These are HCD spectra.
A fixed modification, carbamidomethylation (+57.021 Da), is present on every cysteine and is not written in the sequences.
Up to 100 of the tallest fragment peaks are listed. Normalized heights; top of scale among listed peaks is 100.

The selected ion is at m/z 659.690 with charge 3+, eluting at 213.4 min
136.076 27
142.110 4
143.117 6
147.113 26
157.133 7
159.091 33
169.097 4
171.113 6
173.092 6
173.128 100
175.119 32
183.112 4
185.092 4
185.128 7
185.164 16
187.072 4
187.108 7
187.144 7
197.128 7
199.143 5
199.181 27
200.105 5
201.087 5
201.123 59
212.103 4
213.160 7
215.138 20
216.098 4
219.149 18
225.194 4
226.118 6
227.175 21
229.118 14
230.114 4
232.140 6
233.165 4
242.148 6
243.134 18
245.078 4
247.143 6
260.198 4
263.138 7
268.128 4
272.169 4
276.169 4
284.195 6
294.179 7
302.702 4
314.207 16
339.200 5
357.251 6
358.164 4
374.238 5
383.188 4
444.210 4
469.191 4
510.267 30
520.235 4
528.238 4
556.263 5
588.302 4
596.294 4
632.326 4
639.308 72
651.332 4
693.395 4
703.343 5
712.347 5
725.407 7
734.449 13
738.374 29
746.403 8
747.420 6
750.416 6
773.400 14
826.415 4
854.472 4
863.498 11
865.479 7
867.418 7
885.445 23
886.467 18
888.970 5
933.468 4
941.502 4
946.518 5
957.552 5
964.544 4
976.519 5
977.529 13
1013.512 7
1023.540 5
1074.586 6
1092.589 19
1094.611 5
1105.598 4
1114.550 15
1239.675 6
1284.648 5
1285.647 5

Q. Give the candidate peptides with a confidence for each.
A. SILLEHGITQFVESFTR
Confidence: near certain
Other possibilities: none close

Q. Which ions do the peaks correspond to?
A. 175.119 -> y1, 276.169 -> y2, 510.267 -> y4, 639.308 -> y5, 738.374 -> y6, 885.445 -> y7, 1013.512 -> y8, 1114.550 -> y9, 1284.648 -> y11, 888.970 -> y15++, 201.123 -> b2, 314.207 -> b3, 693.395 -> b6, 750.416 -> b7, 863.498 -> b8, 964.544 -> b9, 1239.675 -> b11, 183.112 -> b2-H2O, 1074.586 -> b10-H2O, 173.128 -> a2, 143.117 -> int GI-CO, 171.113 -> int GI, 187.144 -> int IT-CO, 197.128 -> int IT-H2O, 199.181 -> int IL-CO, 212.103 -> int TQ-H2O, 215.138 -> int IT, 219.149 -> int FV-CO, 227.175 -> int IL, 229.118 -> int VE, 230.114 -> int TQ, 243.134 -> int LE, 247.143 -> int FV, 1285.647 -> y11 isotope

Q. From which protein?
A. Prostaglandin G/H synthase 2 (PTGS2, P35354), residues 398 to 414.

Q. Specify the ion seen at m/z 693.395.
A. The peak at m/z 693.395 comes from b6, that is, the first 6 residues (SILLEH), charge 1+.